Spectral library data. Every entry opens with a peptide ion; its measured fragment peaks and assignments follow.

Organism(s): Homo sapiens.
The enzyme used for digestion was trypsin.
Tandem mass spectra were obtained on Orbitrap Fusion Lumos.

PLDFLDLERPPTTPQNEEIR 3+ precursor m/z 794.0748
1085.543: 100.00 <y18²⁺>;
183.149: 95.08 <a2>;
326.171: 65.72 <b3>;
663.866: 59.84;
897.953: 59.15 <y15²⁺>;
1028.027: 58.56 <y17²⁺>;
1142.086: 48.13 <y19²⁺>;
840.436: 46.82 <y14²⁺>;
233.164: 43.57 <internal-FL-CO>;
954.494: 43.18 <y16²⁺>;
1281.646: 42.75 <y11>;
288.203: 33.48 <y2>;
1326.719: 29.56;
1115.631: 28.71;
211.144: 26.39 <b2>;
212.103: 24.08;
1229.659: 23.75;
932.461: 23.15;
473.238: 22.05 <b4>;
331.234: 21.95;
889.924: 20.96;
1327.707: 19.60;
655.351: 19.41;
445.246: 17.36 <a4>;
783.900: 16.55 <y13²⁺>;
175.118: 16.44 <y1>;
654.859: 15.28;
1156.544: 15.15;
430.303: 14.82;
641.328: 13.96 <y11²⁺>;
784.378: 13.69;
1342.636: 13.37;
417.247: 13.35 <y3>;
261.160: 13.09 <internal-FL>;
719.373: 12.92 <y12²⁺>;
1069.520: 12.56 <y9-H2O>;
784.531: 12.44;
229.118: 12.22 <internal-LD>;
664.861: 12.20;
996.490: 11.89
Match confidence: near certain

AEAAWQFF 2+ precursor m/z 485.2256
226.119: 100.00;
120.081: 51.31 <immonium F>;
260.197: 44.19;
339.203: 42.47;
166.086: 26.19 <y1>;
272.125: 13.34 <b3>;
645.410: 12.23;
388.255: 10.04;
201.087: 9.42 <b2>;
313.155: 8.98 <y2>;
450.275: 8.94;
370.246: 8.22;
173.092: 7.98 <a2>;
198.123: 7.95;
371.231: 7.76;
159.092: 7.60 <immonium W>;
343.159: 7.29 <b4>;
529.241: 6.29 <b5>;
315.145: 6.23;
185.164: 5.61;
396.189: 5.49;
213.160: 5.30;
758.491: 5.14;
147.113: 5.13;
357.209: 5.09;
258.123: 4.89;
130.065: 4.49;
467.300: 4.44;
129.102: 4.39;
120.072: 4.21;
546.577: 4.08;
468.285: 4.03;
657.300: 4.01 <b6>;
101.071: 3.83 <immonium Q>;
175.120: 3.77;
129.066: 3.69;
298.120: 3.63;
256.130: 3.40;
115.087: 3.28;
201.122: 2.98
Match confidence: near certain